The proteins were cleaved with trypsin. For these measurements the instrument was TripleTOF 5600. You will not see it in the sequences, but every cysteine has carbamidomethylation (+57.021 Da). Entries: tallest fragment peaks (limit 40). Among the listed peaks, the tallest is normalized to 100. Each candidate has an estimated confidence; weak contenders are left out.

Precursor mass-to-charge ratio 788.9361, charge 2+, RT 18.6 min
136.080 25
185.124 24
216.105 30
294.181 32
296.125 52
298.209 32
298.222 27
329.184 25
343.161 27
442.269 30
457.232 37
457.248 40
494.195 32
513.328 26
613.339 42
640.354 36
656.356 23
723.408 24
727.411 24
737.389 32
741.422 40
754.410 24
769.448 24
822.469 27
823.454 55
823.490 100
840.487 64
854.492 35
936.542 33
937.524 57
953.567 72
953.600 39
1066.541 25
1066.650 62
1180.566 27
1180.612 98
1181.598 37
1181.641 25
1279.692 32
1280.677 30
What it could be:
  LALVNENPLGVYFK 0.90
Modifications: none
Theoretical neutral mass: 1575.8661 Da
Precursor error: -5.3 ppm
Share of listed intensity explained: 31%
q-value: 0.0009
Stretches of unproven order: L1-L3, P8-L9, G10-V11, F13-K14
Assigned peaks: 294.181 y2, 457.248 y3, 613.339 y5, 937.524 y8, 1066.541 y9, 1180.612 y10, 1279.692 y11, 298.209 b3, 640.354 b6, 754.410 b7, 737.389 b7-NH3, 343.161 internal-VNE